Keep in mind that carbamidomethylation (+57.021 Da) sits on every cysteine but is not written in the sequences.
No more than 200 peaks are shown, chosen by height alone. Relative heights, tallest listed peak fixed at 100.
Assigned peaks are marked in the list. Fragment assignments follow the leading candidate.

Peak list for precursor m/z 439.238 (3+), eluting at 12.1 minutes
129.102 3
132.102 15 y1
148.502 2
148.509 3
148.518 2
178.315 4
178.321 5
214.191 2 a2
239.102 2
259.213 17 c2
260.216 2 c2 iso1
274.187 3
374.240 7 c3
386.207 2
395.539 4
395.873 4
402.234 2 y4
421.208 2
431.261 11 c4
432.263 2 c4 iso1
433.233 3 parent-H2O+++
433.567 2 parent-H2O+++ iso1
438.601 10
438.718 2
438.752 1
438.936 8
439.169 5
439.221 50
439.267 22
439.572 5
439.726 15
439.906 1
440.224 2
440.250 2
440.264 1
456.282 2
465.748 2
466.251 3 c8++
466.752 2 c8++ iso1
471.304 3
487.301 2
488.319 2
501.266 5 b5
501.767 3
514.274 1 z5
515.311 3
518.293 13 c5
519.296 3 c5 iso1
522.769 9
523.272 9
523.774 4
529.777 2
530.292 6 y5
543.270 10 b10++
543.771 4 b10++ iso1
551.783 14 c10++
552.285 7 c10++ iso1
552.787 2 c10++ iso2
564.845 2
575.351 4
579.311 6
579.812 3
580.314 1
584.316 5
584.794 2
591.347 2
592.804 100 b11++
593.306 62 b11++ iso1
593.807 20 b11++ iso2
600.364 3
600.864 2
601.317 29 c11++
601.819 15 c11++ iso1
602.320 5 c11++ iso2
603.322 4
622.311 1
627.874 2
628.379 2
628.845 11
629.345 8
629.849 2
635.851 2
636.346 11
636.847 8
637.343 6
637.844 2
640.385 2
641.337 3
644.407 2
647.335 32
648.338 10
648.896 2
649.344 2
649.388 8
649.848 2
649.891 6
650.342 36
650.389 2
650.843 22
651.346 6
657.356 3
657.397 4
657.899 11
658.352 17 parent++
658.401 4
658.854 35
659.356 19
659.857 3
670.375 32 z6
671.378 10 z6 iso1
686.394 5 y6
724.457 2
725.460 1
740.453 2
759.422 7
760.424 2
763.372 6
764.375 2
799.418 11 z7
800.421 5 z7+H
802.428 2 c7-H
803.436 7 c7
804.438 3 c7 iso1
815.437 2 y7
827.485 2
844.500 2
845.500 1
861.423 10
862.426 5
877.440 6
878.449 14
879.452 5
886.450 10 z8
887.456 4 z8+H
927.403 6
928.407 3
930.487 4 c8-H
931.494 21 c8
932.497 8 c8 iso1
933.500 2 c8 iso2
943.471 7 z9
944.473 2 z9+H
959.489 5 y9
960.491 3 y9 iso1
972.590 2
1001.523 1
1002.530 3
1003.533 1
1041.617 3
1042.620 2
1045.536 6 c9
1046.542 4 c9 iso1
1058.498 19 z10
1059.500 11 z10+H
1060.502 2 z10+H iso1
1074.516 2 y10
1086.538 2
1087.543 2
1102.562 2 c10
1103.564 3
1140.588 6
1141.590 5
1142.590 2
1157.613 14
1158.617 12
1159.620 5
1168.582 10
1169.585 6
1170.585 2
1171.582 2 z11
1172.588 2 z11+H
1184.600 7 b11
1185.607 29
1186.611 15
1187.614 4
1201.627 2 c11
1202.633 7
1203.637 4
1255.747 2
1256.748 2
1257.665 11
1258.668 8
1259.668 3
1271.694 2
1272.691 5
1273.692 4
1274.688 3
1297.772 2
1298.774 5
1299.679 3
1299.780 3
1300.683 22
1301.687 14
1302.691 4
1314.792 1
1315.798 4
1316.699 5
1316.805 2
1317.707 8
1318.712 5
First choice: KIDGSERQNGVL 0.99
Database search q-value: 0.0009; Measured neutral mass: 1314.692 Da

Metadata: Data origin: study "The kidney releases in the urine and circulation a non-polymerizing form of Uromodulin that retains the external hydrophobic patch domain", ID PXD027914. In terms of species, the sample is from Homo sapiens. Immunoprecipitation with anti-THP+EHP antibody; urea denaturation, TCEP reduction, chloroacetamide alkylation, PNGase F deglycosylation, trypsin/LysC or chymotrypsin digestion, C18 cleanup; Orbitrap Fusion Lumos (CID or EThcD) or Exploris 480 with FAIMS. The sample: method: Orbitrap Fusion Lumos, chymotrypsin digest, EThcD. Proteins were digested with chymotrypsin. The data were collected using EThcD fragmentation.